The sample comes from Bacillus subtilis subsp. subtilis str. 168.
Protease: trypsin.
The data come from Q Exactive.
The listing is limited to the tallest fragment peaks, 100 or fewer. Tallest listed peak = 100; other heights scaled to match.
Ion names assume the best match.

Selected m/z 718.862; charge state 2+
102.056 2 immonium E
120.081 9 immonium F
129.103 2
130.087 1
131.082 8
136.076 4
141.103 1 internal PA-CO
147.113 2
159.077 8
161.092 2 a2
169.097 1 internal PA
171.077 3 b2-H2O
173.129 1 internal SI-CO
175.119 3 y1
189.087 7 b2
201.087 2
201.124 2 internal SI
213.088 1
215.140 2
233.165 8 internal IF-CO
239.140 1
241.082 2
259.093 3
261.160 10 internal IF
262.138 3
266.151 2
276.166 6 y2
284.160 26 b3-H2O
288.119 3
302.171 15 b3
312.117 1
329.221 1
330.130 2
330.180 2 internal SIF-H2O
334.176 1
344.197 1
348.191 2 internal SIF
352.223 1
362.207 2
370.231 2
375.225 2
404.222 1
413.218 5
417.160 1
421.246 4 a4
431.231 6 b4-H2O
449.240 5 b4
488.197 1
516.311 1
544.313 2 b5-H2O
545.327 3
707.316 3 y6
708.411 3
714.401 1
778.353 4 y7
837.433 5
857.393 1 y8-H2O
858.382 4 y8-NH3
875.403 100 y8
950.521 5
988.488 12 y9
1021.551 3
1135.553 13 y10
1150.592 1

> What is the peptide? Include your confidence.
1. TSIFLPAGMNETR | 99%

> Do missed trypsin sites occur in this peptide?
No, none.

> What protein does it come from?
Penicillin-binding protein 4* (pbpE, P32959), residues 179 to 191.

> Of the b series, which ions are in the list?
b2, b3 and b4.